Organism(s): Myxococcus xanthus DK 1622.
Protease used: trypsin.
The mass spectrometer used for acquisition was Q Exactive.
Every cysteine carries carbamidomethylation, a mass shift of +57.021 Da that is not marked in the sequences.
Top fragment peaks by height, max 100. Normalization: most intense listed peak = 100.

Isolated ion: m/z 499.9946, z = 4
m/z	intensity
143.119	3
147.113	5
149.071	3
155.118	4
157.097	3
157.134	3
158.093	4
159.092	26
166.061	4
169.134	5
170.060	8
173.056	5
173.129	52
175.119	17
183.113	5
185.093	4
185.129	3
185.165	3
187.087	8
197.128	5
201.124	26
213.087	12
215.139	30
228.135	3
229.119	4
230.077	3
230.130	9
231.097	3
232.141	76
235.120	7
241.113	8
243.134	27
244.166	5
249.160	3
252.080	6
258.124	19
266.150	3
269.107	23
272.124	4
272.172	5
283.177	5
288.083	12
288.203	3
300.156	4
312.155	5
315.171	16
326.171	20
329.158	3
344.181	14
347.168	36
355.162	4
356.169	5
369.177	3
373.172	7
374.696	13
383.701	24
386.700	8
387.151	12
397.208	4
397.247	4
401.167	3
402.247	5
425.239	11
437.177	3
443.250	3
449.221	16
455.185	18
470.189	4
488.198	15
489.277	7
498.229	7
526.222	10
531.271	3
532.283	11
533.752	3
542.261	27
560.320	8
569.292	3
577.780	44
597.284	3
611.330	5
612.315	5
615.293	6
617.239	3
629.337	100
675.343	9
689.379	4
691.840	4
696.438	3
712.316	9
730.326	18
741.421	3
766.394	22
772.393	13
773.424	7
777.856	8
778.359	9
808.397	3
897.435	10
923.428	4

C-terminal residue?
Arginine, i.e. R.

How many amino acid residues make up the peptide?
A total of 18 residues.

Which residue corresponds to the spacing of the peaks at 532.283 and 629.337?
A gap of 97.054 fits proline (P), residue mass 97.053.

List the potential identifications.
IETVGDDIAWMHPGKDGR 99%

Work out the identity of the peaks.
629.337 [y6]; 232.141 [y2]; 173.129 [internal TV-CO]; 577.780 [y10++]; 347.168 [y3]; 215.139 [a2]; 542.261 [y9++]; 243.134 [b2]; 159.092 [y4+++]; 201.124 [internal TV]; 383.701 [y7++]; 269.107 [internal MH]; 766.394 [y7]; 326.171 [b3-H2O]; 258.124 [internal AW]; 455.185 [internal WMH]; 730.326 [b7]; 175.119 [y1]; 449.221 [y8++]; 315.171 [y6++]; 344.181 [b3]; 374.696 [y7-H2O++]; 288.083 [internal GDD]; 213.087 [internal ET-H2O]; 387.151 [internal VGDD]; 532.283 [y5]; 425.239 [b4-H2O]; 526.222 [internal AWMH]; 897.435 [y8]; 712.316 [b7-H2O]; 778.359 [y14++ isotope]; 230.130 [internal AW-CO]; 777.856 [y14++]; 241.113 [internal MH-CO]; 235.120 [internal HP]; 373.172 [internal TVGD]; 615.293 [b6]; 612.315 [y6-NH3]; 183.113 [internal TV-H2O]; 283.177 [internal PGK]; 173.056 [internal GD]; 611.330 [y6-H2O]; 691.840 [y12++]; 300.156 [internal DIA]; 158.093 [y1-NH3]; 229.119 [internal DI]; 272.124 [internal VGD]; 231.097 [internal ET]; 597.284 [b6-H2O]; 329.158 [y3-H2O]; 157.134 [internal IA-CO]; 443.250 [b4]; 157.097 [internal VG]; 533.752 [y9-NH3++]; 401.167 [internal GDDI]; 185.129 [internal IA]

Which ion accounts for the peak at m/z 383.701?
Identity of m/z 383.701: y7++ - the last 7 residues (HPGKDGR), charge 2+.

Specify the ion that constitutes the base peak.
The peak at m/z 629.337 belongs to y6, i.e. the last 6 residues (PGKDGR), charge 1+.